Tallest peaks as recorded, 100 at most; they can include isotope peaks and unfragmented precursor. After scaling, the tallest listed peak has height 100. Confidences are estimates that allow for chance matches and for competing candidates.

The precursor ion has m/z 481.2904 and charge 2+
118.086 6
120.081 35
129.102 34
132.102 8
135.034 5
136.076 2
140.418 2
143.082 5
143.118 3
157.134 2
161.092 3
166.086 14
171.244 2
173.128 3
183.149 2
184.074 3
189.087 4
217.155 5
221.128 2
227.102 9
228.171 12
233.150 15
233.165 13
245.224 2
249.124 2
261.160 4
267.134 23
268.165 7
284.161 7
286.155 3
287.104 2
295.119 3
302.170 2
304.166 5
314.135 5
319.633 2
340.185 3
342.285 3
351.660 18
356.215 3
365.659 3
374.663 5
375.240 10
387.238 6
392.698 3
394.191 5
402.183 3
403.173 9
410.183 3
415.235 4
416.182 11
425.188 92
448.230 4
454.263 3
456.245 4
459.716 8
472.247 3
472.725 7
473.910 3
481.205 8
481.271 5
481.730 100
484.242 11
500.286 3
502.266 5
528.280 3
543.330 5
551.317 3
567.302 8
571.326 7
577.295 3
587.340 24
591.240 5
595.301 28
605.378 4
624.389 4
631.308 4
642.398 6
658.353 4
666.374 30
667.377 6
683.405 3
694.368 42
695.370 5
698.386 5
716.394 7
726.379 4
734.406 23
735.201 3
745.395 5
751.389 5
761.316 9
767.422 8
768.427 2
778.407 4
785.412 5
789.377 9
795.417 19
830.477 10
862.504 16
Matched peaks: {"120.081": "F immonium", "132.102": "y(1)", "228.171": "b(2)", "233.150": "y(2)", "268.165": "internal-PGL", "302.170": "y(3)-H2O", "356.215": "b(7)-H2O^2+", "375.240": "b(3)", "415.235": "internal-FPGL", "456.245": "internal-PGLST", "587.340": "y(6)", "624.389": "b(6)-H2O", "642.398": "b(6)", "716.394": "y(7)-H2O", "734.406": "y(7)", "830.477": "b(8)", "862.504": "y(8)"}
Best hit: VKFPGLSTL [99%]
Elemental formula: C46H76N10O12
Calculated mass: 960.5644 Da
Mass error: +1.9 ppm
Explained intensity: 21%
Protein: 1-phosphatidylinositol 4,5-bisphosphate phosphodiesterase epsilon-1 (PLCE1, Q9P212)

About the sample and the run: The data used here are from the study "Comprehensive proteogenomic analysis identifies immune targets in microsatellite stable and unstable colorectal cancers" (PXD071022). Species sampled: Homo sapiens. Digestion protocol: none (no protease). Data acquired on Orbitrap Ascend.